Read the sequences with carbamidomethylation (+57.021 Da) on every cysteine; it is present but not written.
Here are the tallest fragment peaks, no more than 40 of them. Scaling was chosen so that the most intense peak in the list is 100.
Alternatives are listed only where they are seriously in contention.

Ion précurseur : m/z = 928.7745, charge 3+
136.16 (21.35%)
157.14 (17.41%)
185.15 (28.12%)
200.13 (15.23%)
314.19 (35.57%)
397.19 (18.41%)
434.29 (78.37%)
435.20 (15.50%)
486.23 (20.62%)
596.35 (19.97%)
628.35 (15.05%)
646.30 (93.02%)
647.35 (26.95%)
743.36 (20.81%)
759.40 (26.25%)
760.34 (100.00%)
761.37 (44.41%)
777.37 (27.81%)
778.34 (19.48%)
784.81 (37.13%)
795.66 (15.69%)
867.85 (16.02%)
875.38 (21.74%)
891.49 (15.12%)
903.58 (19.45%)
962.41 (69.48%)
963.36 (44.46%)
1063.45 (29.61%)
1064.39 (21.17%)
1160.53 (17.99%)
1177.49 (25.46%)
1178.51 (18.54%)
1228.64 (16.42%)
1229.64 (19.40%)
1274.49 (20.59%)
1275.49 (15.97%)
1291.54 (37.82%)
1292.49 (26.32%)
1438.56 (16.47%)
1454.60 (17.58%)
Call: LAEYQTAIAQIQYNNTSDNPDTSAR
P(correct): 99%
Other candidates: none
Modifications: none; Precursor error: +0.7 ppm; Observed mass: 2783.302 Da; Residues the ladder does not order: L1-A2, Y4-A7, I8-Q12, P20-D21, T22-R25
Marked peaks:
y4	434.29
y6	646.30
y7	760.34
y8	875.38
y9	962.41
y10	1063.45
y11	1177.49
y12	1291.54
y13	1454.60
b2	185.15
b3	314.19
b7	777.37
y6-H2O	628.35
y7-NH3	743.36
y11-NH3	1160.53
y12-NH3	1274.49
b7-H2O	759.40
b14-H2O++	795.66
a2 or y1-H2O	157.14
imm. Y	136.16
y4 isotope	435.20
y6 isotope	647.35
y7 isotope	761.37
y9 isotope	963.36
y10 isotope	1064.39
y11 isotope	1178.51
y12-NH3 isotope	1275.49
y12 isotope	1292.49

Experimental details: Species sampled: Trichodesmium erythraeum IMS101. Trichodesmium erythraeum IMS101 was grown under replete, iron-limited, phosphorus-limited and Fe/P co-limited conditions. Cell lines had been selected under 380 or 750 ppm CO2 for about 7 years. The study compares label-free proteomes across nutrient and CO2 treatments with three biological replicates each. The enzyme used for digestion was trypsin. For these measurements the instrument was Orbitrap Fusion. Fragment masses are of low resolution, good to about 0.5 m/z.